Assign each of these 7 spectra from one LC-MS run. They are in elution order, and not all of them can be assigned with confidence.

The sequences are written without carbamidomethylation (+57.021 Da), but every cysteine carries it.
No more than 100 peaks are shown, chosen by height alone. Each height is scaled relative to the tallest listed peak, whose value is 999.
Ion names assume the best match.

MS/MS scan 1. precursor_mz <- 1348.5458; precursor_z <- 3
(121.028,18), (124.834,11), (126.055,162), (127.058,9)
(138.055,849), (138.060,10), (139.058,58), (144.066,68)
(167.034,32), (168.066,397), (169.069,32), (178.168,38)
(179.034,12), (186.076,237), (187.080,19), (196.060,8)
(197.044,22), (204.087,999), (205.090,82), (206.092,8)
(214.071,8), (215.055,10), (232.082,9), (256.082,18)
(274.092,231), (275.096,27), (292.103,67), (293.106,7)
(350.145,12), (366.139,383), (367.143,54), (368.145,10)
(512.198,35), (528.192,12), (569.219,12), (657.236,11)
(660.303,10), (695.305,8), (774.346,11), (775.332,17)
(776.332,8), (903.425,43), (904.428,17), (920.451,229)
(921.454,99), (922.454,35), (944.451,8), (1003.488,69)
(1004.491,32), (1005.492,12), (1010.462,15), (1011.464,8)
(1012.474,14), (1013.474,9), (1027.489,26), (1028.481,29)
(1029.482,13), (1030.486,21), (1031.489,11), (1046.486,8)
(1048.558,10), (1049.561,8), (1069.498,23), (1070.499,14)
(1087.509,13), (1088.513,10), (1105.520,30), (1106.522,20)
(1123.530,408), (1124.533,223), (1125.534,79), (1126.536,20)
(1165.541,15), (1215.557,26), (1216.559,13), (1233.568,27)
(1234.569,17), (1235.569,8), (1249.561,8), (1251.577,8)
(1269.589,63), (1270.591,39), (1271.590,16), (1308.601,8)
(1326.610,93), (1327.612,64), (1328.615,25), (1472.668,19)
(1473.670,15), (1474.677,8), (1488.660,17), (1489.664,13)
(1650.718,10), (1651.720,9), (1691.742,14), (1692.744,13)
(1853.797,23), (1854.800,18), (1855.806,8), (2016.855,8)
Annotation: b6 = 660.303, b7 = 774.346, ox HexNAc fragment = 138.055, ox HexNAc fragment = 144.066, ox HexNAc-2H2O = 168.066, ox HexNAc-H2O = 186.076, ox HexNAc = 204.087, ox NeuAc-H2O = 274.092, ox NeuAc = 292.103, ox HexHexNAc = 366.139, ox HexHexNAcFuc = 512.198, ox Hex2HexNAc = 528.192, ox HexHexNAcNeuAc = 657.236, Y0 = 920.451, Y1 = 1123.530, Y1+Fuc = 1269.589, Y2 = 1326.610, Y2+Fuc = 1472.668, Y3 = 1488.660, ox HexNAc fragment M+1 = 139.058, ox HexNAc-2H2O M+1 = 169.069, ox HexNAc-H2O M+1 = 187.080, ox HexNAc M+1 = 205.090, ox HexNAc M+2 = 206.092, ox NeuAc-H2O M+1 = 275.096, ox NeuAc M+1 = 293.106, ox HexHexNAc M+1 = 367.143, ox HexHexNAc M+2 = 368.145, Y0 M+1 = 921.454, Y0 M+2 = 922.454, Y1 M+1 = 1124.533, Y1 M+2 = 1125.534, Y1 M+3 = 1126.536, Y1+Fuc M+1 = 1270.591, Y1+Fuc M+2 = 1271.590, Y2 M+1 = 1327.612, Y2 M+2 = 1328.615, Y2+Fuc M+1 = 1473.670, Y2+Fuc M+2 = 1474.677, Y3 M+1 = 1489.664
Candidate sequences:
  LSVECANK with an N-glycan of about 3123 Da, composition not settled [90%]

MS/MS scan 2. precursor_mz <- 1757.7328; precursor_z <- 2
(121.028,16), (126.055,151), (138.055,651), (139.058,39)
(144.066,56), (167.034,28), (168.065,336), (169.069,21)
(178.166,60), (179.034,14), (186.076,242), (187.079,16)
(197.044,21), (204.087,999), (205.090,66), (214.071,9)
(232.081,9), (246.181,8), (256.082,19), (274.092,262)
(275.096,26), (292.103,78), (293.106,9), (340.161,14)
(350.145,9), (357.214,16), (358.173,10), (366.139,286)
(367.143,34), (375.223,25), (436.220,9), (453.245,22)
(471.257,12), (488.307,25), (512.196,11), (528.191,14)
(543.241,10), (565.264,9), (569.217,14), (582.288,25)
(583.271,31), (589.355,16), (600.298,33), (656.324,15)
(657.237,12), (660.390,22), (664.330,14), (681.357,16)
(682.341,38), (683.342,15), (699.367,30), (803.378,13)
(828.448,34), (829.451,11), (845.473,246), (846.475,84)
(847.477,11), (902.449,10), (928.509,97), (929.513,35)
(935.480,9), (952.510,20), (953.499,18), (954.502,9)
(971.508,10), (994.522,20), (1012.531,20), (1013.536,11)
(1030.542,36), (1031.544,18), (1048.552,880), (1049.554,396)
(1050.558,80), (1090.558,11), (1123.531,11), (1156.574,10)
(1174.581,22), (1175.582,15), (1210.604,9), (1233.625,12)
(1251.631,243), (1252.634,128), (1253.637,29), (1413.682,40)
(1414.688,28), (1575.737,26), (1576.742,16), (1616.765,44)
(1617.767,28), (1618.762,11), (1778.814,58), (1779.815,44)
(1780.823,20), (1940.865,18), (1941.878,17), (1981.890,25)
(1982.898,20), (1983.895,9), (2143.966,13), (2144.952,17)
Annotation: y3 = 375.223, y4 = 488.307, y5 = 589.355, y6 = 660.390, b5 = 471.257, b6 = 600.298, b7 = 699.367, y3-H2O = 357.214, b4-H2O = 340.161, b5-H2O = 453.245, b6-H2O = 582.288, b6-NH3 = 583.271, b7-H2O = 681.357, b7-NH3 = 682.341, ox HexNAc fragment = 138.055, ox HexNAc fragment = 144.066, ox HexNAc-2H2O = 168.065, ox HexNAc-H2O = 186.076, ox HexNAc = 204.087, ox NeuAc-H2O = 274.092, ox NeuAc = 292.103, ox HexHexNAc = 366.139, ox HexHexNAcFuc = 512.196, ox Hex2HexNAc = 528.191, ox HexHexNAcNeuAc = 657.237, Y0 = 845.473, Y1 = 1048.552, Y2 = 1251.631, Y3 = 1413.682, Y4 = 1575.737, ox HexNAc fragment M+1 = 139.058, ox HexNAc-2H2O M+1 = 169.069, ox HexNAc-H2O M+1 = 187.079, ox HexNAc M+1 = 205.090, ox NeuAc-H2O M+1 = 275.096, ox NeuAc M+1 = 293.106, ox HexHexNAc M+1 = 367.143, b7-NH3 M+1 = 683.342, Y0 M+1 = 846.475, Y0 M+2 = 847.477, Y1 M+1 = 1049.554, Y1 M+2 = 1050.558, Y2 M+1 = 1252.634, Y2 M+2 = 1253.637, Y3 M+1 = 1414.688, Y4 M+1 = 1576.742
Candidate sequences:
  AN(+2668.97)ATIEVK [90%]
Theoretical neutral mass: 3513.4385 Da
Mass error: +3.6 ppm
Intensity explained: 82%
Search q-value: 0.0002

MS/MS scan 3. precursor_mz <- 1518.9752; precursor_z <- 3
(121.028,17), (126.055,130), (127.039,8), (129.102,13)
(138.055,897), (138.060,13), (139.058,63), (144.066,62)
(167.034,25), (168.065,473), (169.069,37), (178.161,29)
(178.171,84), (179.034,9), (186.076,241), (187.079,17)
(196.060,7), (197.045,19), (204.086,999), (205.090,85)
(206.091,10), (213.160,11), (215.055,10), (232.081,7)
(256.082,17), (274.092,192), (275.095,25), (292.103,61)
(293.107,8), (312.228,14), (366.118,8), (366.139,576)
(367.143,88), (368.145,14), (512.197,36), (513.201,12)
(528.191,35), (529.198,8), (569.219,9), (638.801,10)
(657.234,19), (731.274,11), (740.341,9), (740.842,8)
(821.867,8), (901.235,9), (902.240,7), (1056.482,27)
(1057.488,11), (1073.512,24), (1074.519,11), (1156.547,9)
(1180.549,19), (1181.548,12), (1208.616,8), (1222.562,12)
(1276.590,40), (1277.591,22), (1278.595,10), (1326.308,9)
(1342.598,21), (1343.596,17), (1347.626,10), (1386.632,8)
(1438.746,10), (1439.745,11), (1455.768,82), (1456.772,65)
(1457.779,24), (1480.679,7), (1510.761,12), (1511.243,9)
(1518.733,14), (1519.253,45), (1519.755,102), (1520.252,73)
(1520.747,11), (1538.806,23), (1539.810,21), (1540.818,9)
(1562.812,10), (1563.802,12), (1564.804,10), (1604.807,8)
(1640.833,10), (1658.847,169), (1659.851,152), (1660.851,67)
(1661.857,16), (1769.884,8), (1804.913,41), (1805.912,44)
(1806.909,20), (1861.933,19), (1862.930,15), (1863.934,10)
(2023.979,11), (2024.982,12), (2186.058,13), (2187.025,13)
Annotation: y10 = 1073.512, b2 = 213.160, b3 = 312.228, y1-H2O = 129.102, y10-NH3 = 1056.482, ox HexNAc fragment = 138.055, ox HexNAc fragment = 144.066, ox HexNAc-2H2O = 168.065, ox HexNAc-H2O = 186.076, ox HexNAc = 204.086, ox NeuAc-H2O = 274.092, ox NeuAc = 292.103, ox HexHexNAc = 366.139, ox HexHexNAcFuc = 512.197, ox Hex2HexNAc = 528.191, ox HexHexNAcNeuAc = 657.234, Y0 = 1455.768, Y1 = 1658.847, Y1+Fuc = 1804.913, Y2 = 1861.933, Y3 = 2023.979, Y4 = 2186.058, ox HexNAc fragment M+1 = 139.058, ox HexNAc-2H2O M+1 = 169.069, ox HexNAc-H2O M+1 = 187.079, ox HexNAc M+1 = 205.090, ox HexNAc M+2 = 206.091, ox NeuAc-H2O M+1 = 275.095, ox NeuAc M+1 = 293.107, ox HexHexNAc M+1 = 367.143, ox HexHexNAc M+2 = 368.145, ox HexHexNAcFuc M+1 = 513.201, ox Hex2HexNAc M+1 = 529.198, y10-NH3 M+1 = 1057.488, y10 M+1 = 1074.519, Y0 M+1 = 1456.772, Y0 M+2 = 1457.779, Y1 M+1 = 1659.851, Y1 M+2 = 1660.851, Y1 M+3 = 1661.857, Y1+Fuc M+1 = 1805.912, Y1+Fuc M+2 = 1806.909, Y2 M+1 = 1862.930, Y2 M+2 = 1863.934, Y3 M+1 = 2024.982
Candidate sequences:
  VLVAPPSEEANTTK plus an N-glycan near 3098 Da; its composition is open, taking the precursor as the M+1 isotope peak [90%]

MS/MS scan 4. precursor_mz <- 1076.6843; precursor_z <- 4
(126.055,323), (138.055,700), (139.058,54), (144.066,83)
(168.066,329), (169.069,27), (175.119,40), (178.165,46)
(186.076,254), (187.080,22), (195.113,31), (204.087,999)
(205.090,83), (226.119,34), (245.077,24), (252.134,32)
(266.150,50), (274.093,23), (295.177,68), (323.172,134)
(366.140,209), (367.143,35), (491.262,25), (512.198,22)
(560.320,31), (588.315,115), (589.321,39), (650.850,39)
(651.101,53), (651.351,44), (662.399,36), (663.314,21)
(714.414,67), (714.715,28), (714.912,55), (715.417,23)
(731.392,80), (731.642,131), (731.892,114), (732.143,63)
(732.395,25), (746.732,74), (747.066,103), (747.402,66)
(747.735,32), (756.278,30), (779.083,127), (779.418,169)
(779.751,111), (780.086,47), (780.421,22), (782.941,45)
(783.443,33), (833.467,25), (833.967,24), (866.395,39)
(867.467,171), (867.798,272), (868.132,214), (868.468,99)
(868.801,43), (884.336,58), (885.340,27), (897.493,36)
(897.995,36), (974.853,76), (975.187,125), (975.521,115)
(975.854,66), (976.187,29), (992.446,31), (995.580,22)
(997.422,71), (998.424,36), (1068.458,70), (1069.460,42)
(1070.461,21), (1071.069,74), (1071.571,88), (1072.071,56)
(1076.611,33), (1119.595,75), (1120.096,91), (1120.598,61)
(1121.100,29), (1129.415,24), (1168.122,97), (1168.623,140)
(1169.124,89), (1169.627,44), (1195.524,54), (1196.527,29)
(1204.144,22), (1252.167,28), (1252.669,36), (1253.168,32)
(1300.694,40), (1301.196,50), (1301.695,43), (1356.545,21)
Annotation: nothing assigned
Candidate sequences: no reliable match

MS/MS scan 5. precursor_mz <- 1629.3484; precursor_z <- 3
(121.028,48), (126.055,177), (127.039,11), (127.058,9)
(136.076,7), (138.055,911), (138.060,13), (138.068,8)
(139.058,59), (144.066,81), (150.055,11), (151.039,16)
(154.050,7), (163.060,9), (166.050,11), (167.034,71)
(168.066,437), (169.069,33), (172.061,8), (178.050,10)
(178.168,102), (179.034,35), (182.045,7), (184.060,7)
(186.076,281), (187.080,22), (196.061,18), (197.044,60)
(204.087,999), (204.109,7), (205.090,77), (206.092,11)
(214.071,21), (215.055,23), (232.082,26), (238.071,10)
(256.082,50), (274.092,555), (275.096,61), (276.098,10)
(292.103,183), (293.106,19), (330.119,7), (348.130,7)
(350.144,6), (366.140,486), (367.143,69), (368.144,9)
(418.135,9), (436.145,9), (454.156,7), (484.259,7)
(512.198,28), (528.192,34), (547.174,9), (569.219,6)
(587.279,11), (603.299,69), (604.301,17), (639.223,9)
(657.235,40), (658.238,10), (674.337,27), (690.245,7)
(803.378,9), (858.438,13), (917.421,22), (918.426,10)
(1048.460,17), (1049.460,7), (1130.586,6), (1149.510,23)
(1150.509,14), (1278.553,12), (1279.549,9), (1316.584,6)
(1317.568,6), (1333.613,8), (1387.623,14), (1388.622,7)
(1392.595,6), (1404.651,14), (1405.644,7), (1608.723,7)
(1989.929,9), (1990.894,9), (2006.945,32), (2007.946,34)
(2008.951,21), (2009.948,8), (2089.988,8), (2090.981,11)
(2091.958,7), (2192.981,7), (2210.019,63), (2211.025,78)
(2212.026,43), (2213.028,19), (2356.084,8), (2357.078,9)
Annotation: y5 = 603.299, y6 = 674.337, y8 = 917.421, y9 = 1048.460, y10 = 1149.510, y11 = 1278.553, b8 = 858.438, b13 = 1404.651, b13-NH3 = 1387.623, ox HexNAc fragment = 138.055, ox HexNAc fragment = 144.066, ox HexNAc-2H2O = 168.066, ox HexNAc-H2O = 186.076, ox HexNAc = 204.087, ox NeuAc-H2O = 274.092, ox NeuAc = 292.103, ox HexHexNAc = 366.140, ox HexHexNAcFuc = 512.198, ox Hex2HexNAc = 528.192, ox HexHexNAcNeuAc = 657.235, Y0 = 2006.945, Y1 = 2210.019, ox HexNAc fragment M+1 = 139.058, ox HexNAc-2H2O M+1 = 169.069, ox HexNAc-H2O M+1 = 187.080, ox HexNAc M+1 = 205.090, ox HexNAc M+2 = 206.092, ox NeuAc-H2O M+1 = 275.096, ox NeuAc-H2O M+2 = 276.098, ox NeuAc M+1 = 293.106, ox HexHexNAc M+1 = 367.143, ox HexHexNAc M+2 = 368.144, y5 M+1 = 604.301, ox HexHexNAcNeuAc M+1 = 658.238, y8 M+1 = 918.426, y9 M+1 = 1049.460, y10 M+1 = 1150.509, y11 M+1 = 1279.549, b13-NH3 M+1 = 1388.622, b13 M+1 = 1405.644, Y0 M+1 = 2007.946, Y0 M+2 = 2008.951, Y0 M+3 = 2009.948, Y1 M+1 = 2211.025, Y1 M+2 = 2212.026, Y1 M+3 = 2213.028
Candidate sequences:
  AVISMLNETMNEAPEETK, glycosylated (about 2879 Da of glycan, composition uncertain) [90%]

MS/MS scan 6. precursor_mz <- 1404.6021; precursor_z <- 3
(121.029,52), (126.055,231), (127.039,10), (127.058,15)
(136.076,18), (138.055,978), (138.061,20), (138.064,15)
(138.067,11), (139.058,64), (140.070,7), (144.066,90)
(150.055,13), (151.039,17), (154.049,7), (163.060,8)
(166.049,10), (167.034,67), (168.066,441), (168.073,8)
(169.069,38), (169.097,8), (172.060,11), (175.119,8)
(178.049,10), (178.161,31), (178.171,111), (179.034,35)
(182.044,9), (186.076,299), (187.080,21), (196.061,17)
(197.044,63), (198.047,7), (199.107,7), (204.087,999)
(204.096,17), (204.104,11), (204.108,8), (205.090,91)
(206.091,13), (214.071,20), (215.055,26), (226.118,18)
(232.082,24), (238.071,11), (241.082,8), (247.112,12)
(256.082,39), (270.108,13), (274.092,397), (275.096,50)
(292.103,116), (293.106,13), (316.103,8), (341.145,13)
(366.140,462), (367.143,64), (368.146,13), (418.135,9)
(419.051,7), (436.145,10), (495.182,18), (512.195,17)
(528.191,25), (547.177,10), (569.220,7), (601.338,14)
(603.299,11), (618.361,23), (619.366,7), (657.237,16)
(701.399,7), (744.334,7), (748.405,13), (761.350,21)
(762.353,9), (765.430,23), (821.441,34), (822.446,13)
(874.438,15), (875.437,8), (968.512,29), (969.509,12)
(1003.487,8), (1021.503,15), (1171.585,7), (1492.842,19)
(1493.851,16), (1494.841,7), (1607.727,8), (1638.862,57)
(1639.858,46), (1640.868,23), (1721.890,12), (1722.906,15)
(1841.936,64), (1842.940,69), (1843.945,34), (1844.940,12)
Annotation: y5 = 618.361, y6 = 765.430, b7 = 761.350, b8 = 874.438, b9 = 1021.503, y5-NH3 = 601.338, y6-NH3 = 748.405, ox HexNAc fragment = 138.055, ox HexNAc fragment = 144.066, ox HexNAc-2H2O = 168.066, ox HexNAc-H2O = 186.076, ox HexNAc = 204.087, ox NeuAc-H2O = 274.092, ox NeuAc = 292.103, ox HexHexNAc = 366.140, ox HexHexNAcFuc = 512.195, ox Hex2HexNAc = 528.191, ox HexHexNAcNeuAc = 657.237, Y0 = 1638.862, Y1 = 1841.936, ox HexNAc-2H2O M+1 = 169.069, ox HexNAc-H2O M+1 = 187.080, ox NeuAc-H2O M+1 = 275.096, ox NeuAc M+1 = 293.106, ox HexHexNAc M+1 = 367.143, ox HexHexNAc M+2 = 368.146, y5 M+1 = 619.366, b7 M+1 = 762.353, b8 M+1 = 875.437, Y0 M+1 = 1639.858, Y0 M+2 = 1640.868, Y1 M+1 = 1842.940, Y1 M+2 = 1843.945, Y1 M+3 = 1844.940
Candidate sequences:
  MTQESALIFPFLNK, glycosylated (about 2571 Da of glycan, composition uncertain), taking the precursor as the M+2 isotope peak [90%]

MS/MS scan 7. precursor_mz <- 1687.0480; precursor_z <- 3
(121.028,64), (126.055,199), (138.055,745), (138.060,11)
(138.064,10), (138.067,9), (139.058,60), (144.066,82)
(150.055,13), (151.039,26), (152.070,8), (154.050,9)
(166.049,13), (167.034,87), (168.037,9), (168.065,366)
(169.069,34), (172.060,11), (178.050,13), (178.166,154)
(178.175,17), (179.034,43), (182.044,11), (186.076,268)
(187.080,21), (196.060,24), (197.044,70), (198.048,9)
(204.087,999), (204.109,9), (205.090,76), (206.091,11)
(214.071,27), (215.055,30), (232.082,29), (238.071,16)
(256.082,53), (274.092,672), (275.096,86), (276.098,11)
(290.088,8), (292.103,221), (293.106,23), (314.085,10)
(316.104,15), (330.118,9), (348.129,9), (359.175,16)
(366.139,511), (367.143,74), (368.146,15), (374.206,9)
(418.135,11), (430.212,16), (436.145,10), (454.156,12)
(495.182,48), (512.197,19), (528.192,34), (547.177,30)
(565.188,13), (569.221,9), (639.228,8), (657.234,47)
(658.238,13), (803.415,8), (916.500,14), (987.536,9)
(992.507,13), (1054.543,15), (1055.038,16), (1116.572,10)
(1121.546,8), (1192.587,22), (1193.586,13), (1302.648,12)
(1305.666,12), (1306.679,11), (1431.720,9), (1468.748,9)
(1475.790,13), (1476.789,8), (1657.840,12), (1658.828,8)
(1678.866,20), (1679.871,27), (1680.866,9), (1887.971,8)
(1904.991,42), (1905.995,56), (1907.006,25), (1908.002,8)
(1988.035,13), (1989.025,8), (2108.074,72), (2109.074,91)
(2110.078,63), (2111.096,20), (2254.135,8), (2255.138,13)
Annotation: y12 = 1475.790, b3 = 359.175, b4 = 430.212, b8 = 916.500, b10 = 1116.572, b11 = 1302.648, b14 = 1657.840, ox HexNAc fragment = 138.055, ox HexNAc fragment = 144.066, ox HexNAc-2H2O = 168.065, ox HexNAc-H2O = 186.076, ox HexNAc = 204.087, ox NeuAc-H2O = 274.092, ox NeuAc = 292.103, ox HexHexNAc = 366.139, ox HexHexNAcFuc = 512.197, ox Hex2HexNAc = 528.192, ox HexHexNAcNeuAc = 657.234, Y1++ = 1054.543, Y0 = 1904.991, Y1 = 2108.074, int. PLY = 374.206, ox HexNAc-2H2O M+1 = 169.069, ox HexNAc-H2O M+1 = 187.080, ox HexNAc M+1 = 205.090, ox NeuAc-H2O M+1 = 275.096, ox NeuAc-H2O M+2 = 276.098, ox NeuAc M+1 = 293.106, ox HexHexNAc M+1 = 367.143, ox HexHexNAc M+2 = 368.146, ox HexHexNAcNeuAc M+1 = 658.238, Y1++ M+1 = 1055.038, y12 M+1 = 1476.789, Y0 M+1 = 1905.995, Y0 M+2 = 1907.006, Y0 M+3 = 1908.002, Y1 M+1 = 2109.074, Y1 M+2 = 2110.078, Y1 M+3 = 2111.096
Candidate sequences:
  LMNAPLYLAEWQNITK, glycosylated (about 3153 Da of glycan, composition uncertain), taking the precursor as the M+1 isotope peak [90%]

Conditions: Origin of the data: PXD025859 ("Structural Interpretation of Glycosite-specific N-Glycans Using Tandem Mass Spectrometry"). Sample conditions: organism: Mus musculus; material: brain; treatment: untreated; extract: C18 desalting, MAX then HILIC glycopeptide enrichment. Enzyme: trypsin. The instrument in this experiment was Orbitrap Fusion Lumos; ions were fragmented by HCD.